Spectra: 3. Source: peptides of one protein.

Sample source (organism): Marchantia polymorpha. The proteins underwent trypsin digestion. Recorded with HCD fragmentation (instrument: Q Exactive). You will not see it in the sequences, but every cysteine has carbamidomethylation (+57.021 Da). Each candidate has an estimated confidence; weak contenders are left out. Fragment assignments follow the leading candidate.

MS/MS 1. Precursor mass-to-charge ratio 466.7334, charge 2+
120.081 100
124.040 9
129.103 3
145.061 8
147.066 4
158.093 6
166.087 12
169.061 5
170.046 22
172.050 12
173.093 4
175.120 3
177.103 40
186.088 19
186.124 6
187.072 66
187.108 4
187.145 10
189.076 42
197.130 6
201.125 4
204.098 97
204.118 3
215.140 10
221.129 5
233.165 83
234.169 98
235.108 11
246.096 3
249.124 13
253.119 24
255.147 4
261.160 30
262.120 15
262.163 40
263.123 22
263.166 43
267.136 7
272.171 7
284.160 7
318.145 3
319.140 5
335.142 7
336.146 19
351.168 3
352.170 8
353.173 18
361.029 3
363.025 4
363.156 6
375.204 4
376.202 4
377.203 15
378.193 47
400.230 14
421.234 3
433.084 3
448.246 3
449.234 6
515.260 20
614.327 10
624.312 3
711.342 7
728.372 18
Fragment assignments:
y1 +R: 175.120
y2 +P: 272.171
y3 +Q: 400.230
y4 +D: 515.260
y5 +V: 614.327
y6 +N: 728.372
b3 +GFN: 319.140
y1-NH3: 158.093
y2-NH3: 255.147
y4-H2O(2+): 249.124
y6-NH3: 711.342
a2: 177.103
immonium F: 120.081
Peptide: GFNVDQPR, probability 0.99

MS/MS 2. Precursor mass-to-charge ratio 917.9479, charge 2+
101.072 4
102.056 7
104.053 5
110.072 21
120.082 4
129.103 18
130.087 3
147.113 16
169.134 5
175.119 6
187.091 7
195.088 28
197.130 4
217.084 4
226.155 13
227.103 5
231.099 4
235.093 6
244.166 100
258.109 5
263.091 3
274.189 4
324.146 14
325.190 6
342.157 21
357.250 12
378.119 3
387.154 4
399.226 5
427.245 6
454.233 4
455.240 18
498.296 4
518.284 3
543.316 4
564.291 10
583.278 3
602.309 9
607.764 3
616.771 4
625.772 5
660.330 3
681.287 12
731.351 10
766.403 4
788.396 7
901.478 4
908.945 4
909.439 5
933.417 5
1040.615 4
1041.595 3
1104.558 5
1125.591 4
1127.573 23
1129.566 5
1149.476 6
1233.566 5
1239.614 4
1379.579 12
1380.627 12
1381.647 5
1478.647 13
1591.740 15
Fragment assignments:
y1 +K: 147.113
y2 +P: 244.166
y3 +I: 357.250
b2 +HG: 195.088
b3 +F: 342.157
b4 +I: 455.240
b5 +F: 602.309
b6 +E: 731.351
b8 +SD: 933.417
b10 +TD: 1149.476
b11(2+) +T: 625.772
b12 +E: 1379.579
b13 +V: 1478.647
b14 +I: 1591.740
y1-H2O: 129.103
y1-NH3: 130.087
y2-H2O: 226.155
b3-H2O: 324.146
b11-H2O(2+): 616.771
b12-H2O(2+): 681.287
a4: 427.245
precursor-H2O(2+): 908.945
precursor-NH3(2+): 909.439
internal-ES: 217.084
internal-TE: 231.099
immonium E: 102.056
immonium H: 110.072
immonium F: 120.082
Peptide: HGFIFESDTDTEVIPK, probability 0.99

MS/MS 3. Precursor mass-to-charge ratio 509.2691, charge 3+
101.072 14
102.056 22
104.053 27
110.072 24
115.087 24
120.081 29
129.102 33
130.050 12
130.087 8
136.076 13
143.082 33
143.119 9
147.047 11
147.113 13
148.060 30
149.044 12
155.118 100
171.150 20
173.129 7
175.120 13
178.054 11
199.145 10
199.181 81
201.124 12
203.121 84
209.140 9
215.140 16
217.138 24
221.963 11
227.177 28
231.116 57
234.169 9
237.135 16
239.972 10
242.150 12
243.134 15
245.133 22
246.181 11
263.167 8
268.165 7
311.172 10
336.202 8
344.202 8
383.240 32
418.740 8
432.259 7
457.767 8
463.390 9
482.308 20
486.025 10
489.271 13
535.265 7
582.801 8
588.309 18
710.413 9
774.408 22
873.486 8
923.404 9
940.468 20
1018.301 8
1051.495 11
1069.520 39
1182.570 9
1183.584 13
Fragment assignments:
y1 +K: 147.113
y2 +V: 246.181
y3 +H: 383.240
y4 +V: 482.308
y6 +EV: 710.413
y8 +DD: 940.468
y9 +E: 1069.520
y9(2+): 535.265
b2 +VM: 231.116
b3 +I: 344.202
y1-H2O: 129.102
y1-NH3: 130.087
y9-H2O: 1051.495
y10-H2O(2+): 582.801
a2: 203.121
internal-VVH: 336.202
immonium E: 102.056
immonium M: 104.053
immonium H: 110.072
Peptide: VMIIEDDEVVHVK, probability 0.99

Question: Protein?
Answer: glutamine--fructose-6-phosphate transaminase (isomerizing) (AXG93_1587s1310, A0A176WP27).

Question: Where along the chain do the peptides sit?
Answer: HGFIFESDTDTEVIPK (150-165), VMIIEDDEVVHVK (273-285), GFNVDQPR (624-631).

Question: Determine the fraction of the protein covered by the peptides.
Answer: Covered: 37 of 640 residues = 6%.